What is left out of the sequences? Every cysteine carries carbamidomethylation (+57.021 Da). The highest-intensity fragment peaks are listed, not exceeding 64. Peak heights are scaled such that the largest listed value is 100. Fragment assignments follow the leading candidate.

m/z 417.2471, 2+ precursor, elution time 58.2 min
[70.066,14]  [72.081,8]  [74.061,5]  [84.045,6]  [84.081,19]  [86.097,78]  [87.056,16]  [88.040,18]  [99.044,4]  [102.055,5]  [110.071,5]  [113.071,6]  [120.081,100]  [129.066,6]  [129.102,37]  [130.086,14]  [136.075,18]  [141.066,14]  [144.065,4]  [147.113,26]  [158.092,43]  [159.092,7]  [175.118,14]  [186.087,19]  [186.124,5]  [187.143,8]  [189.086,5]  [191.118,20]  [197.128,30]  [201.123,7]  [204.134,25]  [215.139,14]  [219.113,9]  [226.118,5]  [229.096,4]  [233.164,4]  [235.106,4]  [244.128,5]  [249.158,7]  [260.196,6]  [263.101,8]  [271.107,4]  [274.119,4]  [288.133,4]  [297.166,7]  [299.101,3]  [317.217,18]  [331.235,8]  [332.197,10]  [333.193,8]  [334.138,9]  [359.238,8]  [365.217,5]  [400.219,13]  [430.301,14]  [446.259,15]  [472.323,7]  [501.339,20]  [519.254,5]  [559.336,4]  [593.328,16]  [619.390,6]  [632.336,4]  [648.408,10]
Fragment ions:
y1+ +K	147.113
y2+ +G	204.134
y3+ +L	317.217
y4+ +L	430.301
y5+ +A	501.339
y6+ +F	648.408
b2+ +NA	186.087
y1-H2O+	129.102
y1-NH3+	130.086
y2-H2O+	186.124
a1+	87.056
a2+	158.092
internal-AF-CO	191.118
internal-AF	219.113
internal-FAL	332.197
imm. K-NH3	84.081
imm. L/I	86.097
imm. F	120.081
Top hit: NAFALLGK
Certainty: 0.99
Calculated mass: 832.4807 Da; Mass error: -1.2 ppm; Intensity explained: 57%; Order not shown by the fragments: N1-A2

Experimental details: In terms of species, the sample is from Nasonia vitripennis. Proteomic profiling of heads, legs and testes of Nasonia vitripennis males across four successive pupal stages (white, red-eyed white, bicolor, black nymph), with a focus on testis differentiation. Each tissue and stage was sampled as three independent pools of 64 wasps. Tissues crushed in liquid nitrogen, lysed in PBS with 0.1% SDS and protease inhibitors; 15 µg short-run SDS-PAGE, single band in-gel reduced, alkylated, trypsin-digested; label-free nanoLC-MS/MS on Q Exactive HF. Protease: trypsin. Instrument: Q Exactive HF.